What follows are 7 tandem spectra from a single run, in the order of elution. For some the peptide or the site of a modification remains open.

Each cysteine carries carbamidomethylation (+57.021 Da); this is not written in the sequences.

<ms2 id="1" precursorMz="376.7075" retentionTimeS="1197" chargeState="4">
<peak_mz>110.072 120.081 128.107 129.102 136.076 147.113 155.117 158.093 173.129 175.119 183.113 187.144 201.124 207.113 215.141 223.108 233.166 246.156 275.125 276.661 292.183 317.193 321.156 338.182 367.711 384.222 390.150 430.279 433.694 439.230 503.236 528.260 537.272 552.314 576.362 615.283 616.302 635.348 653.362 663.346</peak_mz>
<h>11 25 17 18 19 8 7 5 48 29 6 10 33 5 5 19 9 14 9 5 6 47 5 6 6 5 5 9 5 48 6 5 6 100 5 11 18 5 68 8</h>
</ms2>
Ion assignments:
- 175.119: y1 +R
- 246.156: y2 +A
- 317.193: y3 +A
- 430.279: y4 +L
- 275.125: b2 +HH
- 390.150: b3 +D
- 503.236: b4 +L
- 537.272: b9^2+
- 158.093: y1-NH3
- 110.072: imm(H)
Candidates:
1) HHDLIKEEALAAR selected as M+1 0.99
Elemental formula: C65H107N21O20; Calculated monoisotopic mass: 1501.8001 Da; Intensity explained: 21%; Source protein: Sarcosine dehydrogenase (PSYICH_LOCUS4877, A0A9P0GBV2)

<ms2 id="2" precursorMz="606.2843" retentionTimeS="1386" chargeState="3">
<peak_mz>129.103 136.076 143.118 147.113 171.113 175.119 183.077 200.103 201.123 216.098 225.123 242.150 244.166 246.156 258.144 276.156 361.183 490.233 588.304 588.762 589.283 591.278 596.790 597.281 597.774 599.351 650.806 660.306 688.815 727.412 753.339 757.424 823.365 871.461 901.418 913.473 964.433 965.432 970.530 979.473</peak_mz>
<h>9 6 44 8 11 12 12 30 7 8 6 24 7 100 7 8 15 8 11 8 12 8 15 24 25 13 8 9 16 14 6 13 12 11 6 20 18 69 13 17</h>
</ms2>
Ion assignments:
- 147.113: y1 +K
- 276.156: y2 +E
- 979.473: y8
- 650.806: y11^2+ +ASY
- 823.365: y14^2+ +DTE
- 171.113: b2 +GI
- 129.103: y1-H2O
- 143.118: a2
- 258.144: a3
- 136.076: imm(Y)
Candidates:
1) GIDTEASYPYKAEDEK selected as M+1 0.90
Elemental formula: C79H118N18O31; Calculated monoisotopic mass: 1814.8210 Da; Intensity explained: 19%; Source protein: Cathepsin L (PSYICH_LOCUS10168, A0A9P0D0D5)

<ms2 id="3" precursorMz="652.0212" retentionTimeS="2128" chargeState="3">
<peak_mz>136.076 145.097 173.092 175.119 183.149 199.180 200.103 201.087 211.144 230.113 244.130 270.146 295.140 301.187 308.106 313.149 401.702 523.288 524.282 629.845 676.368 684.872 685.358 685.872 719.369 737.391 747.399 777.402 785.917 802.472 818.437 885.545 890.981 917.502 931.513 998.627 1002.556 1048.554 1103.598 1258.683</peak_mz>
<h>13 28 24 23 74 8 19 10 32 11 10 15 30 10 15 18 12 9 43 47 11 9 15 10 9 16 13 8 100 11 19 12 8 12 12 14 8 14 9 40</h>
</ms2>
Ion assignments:
- 175.119: y1 +R
- 676.368: y5
- 747.399: y6 +A
- 818.437: y7 +A
- 917.502: y8 +V
- 1048.554: y9 +M
- 1258.683: y11 +PI
- 629.845: y11^2+
- 737.391: y13^2+ +SQ
- 785.917: y14^2+ +P
- 890.981: y16^2+ +PL
- 173.092: b2 +TA
- 270.146: b3 +P
- 685.358: y12-NH3^2+
- 777.402: y14-NH3^2+
- 145.097: a2
- 183.149: internal PL-CO
- 211.144: internal PL
- 295.140: internal PSQ-H2O
- 313.149: internal PSQ
- 523.288: internal PLPSQ
Candidates:
1) TAPLPSQPIMVAAHNLHR selected as M+1 0.99
Elemental formula: C86H141N27O23S; Calculated monoisotopic mass: 1952.0414 Da; Intensity explained: 69%; Source protein: Vinculin (PSYICH_LOCUS3225, A0A9P0G8R2)

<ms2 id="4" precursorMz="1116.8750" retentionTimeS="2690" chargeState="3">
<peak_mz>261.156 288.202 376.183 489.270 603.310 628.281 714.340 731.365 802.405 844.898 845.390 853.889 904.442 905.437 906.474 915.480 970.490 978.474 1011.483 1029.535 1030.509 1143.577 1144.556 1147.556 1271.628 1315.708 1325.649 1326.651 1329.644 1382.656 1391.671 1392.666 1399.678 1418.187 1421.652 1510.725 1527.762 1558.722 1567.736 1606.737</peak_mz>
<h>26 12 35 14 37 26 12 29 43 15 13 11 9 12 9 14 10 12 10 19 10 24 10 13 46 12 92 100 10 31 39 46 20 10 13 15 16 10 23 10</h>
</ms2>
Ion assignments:
- 261.156: y2 +NK
- 376.183: y3 +D
- 489.270: y4 +I
- 603.310: y5 +N
- 731.365: y6 +Q
- 802.405: y7 +A
- 915.480: y8 +L
- 1029.535: y9 +N
- 1143.577: y10 +N
- 1271.628: y12 +GA
- 1399.678: y13 +Q
- 1527.762: y14 +Q
- 1147.556: y21^2+
- 1382.656: y25^2+
- 1418.187: y26^2+ +A
- 1567.736: y29^2+ +GQN
- 1421.652: b13
- 1606.737: b15 +GQ
- 714.340: y6-NH3
- 1510.725: y14-NH3
- 1558.722: y29-H2O^2+
- 845.390: b16-H2O^2+
Candidates:
1) NVGQNADNQIHQ[Deamidated]TGQTIQQGANNLAQNIDNK selected as M+1 0.50
2) NVGQNADN[Deamidated]QIHQTGQTIQQGANNLAQNIDNK selected as M+1 0.15
3) NVGQNADNQIHQTGQ[Deamidated]TIQQGANNLAQNIDNK selected as M+1 0.15

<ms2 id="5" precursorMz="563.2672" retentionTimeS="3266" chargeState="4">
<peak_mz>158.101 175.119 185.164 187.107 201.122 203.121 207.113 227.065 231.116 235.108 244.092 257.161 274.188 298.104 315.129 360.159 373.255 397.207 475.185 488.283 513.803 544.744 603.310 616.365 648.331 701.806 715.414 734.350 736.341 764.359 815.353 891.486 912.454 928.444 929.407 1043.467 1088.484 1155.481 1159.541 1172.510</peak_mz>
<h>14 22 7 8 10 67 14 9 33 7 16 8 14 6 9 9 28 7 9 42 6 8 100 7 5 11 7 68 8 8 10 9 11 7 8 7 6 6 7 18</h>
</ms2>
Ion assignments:
- 175.119: y1 +R
- 274.188: y2 +V
- 373.255: y3 +V
- 488.283: y4 +D
- 603.310: y5 +D
- 734.350: y6 +M
- 231.116: b2 +MV
- 360.159: b3 +E
- 475.185: b4 +D
- 1088.484: b9
- 544.744: b9^2+
- 701.806: b12^2+ +AQD
- 257.161: y2-NH3
- 815.353: b14-NH3^2+
- 203.121: a2
- 244.092: internal QD
- 315.129: internal AQD
Candidates:
1) MVEDLKQDEAQDLMDDVVR selected as M+1 0.99
Elemental formula: C92H153N25O36S2; Calculated monoisotopic mass: 2248.0351 Da; Intensity explained: 70%; Source protein: Uncharacterized protein (PSYICH_LOCUS1702, A0A9P0CBI3)

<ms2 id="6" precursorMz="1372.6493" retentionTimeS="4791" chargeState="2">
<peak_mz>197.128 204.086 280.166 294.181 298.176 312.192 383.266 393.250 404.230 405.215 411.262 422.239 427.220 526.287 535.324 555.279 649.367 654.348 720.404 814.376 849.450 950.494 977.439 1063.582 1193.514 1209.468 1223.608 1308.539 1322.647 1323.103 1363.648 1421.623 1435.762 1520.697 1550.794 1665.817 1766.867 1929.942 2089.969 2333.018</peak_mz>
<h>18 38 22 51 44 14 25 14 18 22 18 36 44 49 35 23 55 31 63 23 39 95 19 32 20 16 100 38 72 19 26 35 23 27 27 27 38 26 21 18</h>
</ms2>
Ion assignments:
- 294.181: y2 +FK
- 422.239: y3 +Q
- 535.324: y4 +L
- 649.367: y5 +N
- 720.404: y6 +A
- 849.450: y7 +E
- 950.494: y8 +T
- 1063.582: y9 +I
- 1223.608: y10 +C
- 1435.762: y12 +IV
- 1550.794: y13 +D
- 1665.817: y14 +D
- 1766.867: y15 +T
- 1929.942: y16 +Y
- 2089.969: y17 +C
- 197.128: b2 +VP
- 298.176: b3 +T
- 411.262: b4 +I
- 526.287: b5 +D
- 654.348: b6 +Q
- 814.376: b7 +C
- 977.439: b8 +Y
- 1193.514: b10 +TD
- 1308.539: b11 +D
- 1421.623: b12 +I
- 1520.697: b13 +V
- 404.230: y3-H2O
- 405.215: y3-NH3
- 280.166: b3-H2O
- 393.250: b4-H2O
- 383.266: a4
- 1363.648: precursor-NH3^2+
- 312.192: internal PTI
- 427.220: internal PTID
- 555.279: internal PTIDQ
Candidates:
1) VPTIDQCYTDDIVCITEANLQFK selected as M+1 0.98
Elemental formula: C119H187N29O41S2; Calculated monoisotopic mass: 2742.2881 Da; Intensity explained: 88%; Source protein: NADH dehydrogenase [ubiquinone] 1 beta subcomplex subunit 10 (PSYICH_LOCUS9742, A0A9P0D1Q4)

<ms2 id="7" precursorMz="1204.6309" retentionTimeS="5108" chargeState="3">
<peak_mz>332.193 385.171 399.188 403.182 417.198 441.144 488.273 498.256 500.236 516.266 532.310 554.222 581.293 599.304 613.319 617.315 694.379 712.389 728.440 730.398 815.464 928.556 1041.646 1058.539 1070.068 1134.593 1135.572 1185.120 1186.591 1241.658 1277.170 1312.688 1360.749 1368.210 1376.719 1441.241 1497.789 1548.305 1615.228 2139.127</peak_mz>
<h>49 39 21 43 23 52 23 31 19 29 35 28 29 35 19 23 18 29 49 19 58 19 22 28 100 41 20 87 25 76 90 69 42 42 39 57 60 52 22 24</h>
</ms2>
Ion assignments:
- 332.193: y3 +GQK
- 532.310: y5 +TV
- 728.440: y7 +PV
- 815.464: y8 +S
- 928.556: y9 +I
- 1360.749: y13
- 1497.789: y14 +H
- 2139.127: y20
- 1070.068: y20^2+
- 1134.593: y21^2+ +E
- 1185.120: y22^2+ +T
- 1241.658: y23^2+ +L
- 1277.170: y24^2+ +A
- 1312.688: y25^2+ +A
- 1376.719: y26^2+ +Q
- 1441.241: y27^2+ +E
- 1548.305: y29^2+ +TL
- 403.182: b4
- 516.266: b5 +I
- 617.315: b6 +T
- 730.398: b7 +L
- 1058.539: b10 +EQA
- 1368.210: y26-NH3^2+
- 385.171: b4-H2O
- 498.256: b5-H2O
- 599.304: b6-H2O
- 712.389: b7-H2O
- 488.273: a5
- 417.198: internal SDTI
Candidates:
1) VSDTITLEQAALTEPLSCLAHGFDIISPVTVGQK selected as M+1 0.99
Elemental formula: C159H260N40O53S; Calculated monoisotopic mass: 3609.8600 Da; Intensity explained: 83%; Source protein: Enoyl reductase (ER) domain-containing protein (PSYICH_LOCUS8533, A0A9P0CY39)

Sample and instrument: Species of origin: Psylliodes chrysocephalus. The sample: material: whole body, adult females (pool of 4). For digestion, trypsin was used. Measured on Q Exactive (HCD).